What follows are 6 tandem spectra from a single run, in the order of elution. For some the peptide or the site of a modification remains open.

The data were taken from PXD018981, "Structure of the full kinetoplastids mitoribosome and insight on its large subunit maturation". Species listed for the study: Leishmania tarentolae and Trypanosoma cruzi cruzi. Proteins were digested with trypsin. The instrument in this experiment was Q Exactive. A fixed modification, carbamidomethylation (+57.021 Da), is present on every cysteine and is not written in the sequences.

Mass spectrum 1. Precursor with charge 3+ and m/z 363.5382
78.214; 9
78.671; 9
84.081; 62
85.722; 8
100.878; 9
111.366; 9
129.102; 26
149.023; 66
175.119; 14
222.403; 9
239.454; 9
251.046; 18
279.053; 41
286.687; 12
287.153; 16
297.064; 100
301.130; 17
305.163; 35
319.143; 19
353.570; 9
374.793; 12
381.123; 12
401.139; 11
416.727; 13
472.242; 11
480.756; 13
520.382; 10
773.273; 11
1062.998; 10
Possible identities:
* KQMEGIARR	strong, 90%
Peak annotations: y1+ (175.119), y5++ (286.687), y7++ (416.727), y8++ (480.756), y8-NH3++ (472.242), imm(K-NH3) (84.081)

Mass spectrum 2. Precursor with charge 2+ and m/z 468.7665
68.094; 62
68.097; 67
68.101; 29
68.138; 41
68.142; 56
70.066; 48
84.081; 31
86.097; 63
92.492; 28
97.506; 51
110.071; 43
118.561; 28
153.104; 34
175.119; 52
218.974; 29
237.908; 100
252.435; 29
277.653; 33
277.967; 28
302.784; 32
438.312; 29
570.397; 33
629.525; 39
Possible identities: unknown

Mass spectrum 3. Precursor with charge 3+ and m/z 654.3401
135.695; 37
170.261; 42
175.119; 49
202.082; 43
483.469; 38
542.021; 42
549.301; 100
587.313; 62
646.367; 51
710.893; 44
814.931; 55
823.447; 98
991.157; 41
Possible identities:
* SNNPQESHPAARVELRR	strong, 90%
Peak annotations: y1+ (175.119), y11++ (646.367), y12++ (710.893), y14++ (823.447), y14+++ (549.301), y15+++ (587.313), b2+ (202.082), y14-NH3++ (814.931)

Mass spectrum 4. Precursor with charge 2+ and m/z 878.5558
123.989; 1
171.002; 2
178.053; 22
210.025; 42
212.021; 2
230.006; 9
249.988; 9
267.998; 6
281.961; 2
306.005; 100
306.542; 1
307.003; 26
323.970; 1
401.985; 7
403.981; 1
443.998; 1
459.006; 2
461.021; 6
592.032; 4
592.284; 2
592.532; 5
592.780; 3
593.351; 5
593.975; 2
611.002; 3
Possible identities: no peptide assigned

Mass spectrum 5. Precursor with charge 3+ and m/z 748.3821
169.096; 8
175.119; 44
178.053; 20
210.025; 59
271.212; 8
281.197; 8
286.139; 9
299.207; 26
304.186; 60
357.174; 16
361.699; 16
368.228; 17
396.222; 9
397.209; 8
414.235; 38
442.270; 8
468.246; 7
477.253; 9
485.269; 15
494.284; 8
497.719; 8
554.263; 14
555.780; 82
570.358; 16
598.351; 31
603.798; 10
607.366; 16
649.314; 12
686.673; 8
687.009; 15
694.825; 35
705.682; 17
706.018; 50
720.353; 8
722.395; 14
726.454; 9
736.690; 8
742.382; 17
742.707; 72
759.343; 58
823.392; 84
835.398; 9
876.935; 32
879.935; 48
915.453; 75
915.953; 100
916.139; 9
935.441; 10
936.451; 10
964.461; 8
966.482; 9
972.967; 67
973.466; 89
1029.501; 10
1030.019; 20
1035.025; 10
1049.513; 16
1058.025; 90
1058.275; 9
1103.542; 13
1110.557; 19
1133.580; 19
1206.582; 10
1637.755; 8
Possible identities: not identified

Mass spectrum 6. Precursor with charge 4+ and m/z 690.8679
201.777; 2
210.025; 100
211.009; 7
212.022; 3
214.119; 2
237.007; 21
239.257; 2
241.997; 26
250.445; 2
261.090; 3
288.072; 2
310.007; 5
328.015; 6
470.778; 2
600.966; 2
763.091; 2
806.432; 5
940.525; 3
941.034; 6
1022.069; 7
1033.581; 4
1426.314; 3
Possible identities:
* AAAMEMLYGGVRVQHLAQSPFSLRK	weak, 60%
Peak annotations: y9+ (1033.581), y18++ (1022.069), y20+++ (763.091), b3+ (214.119)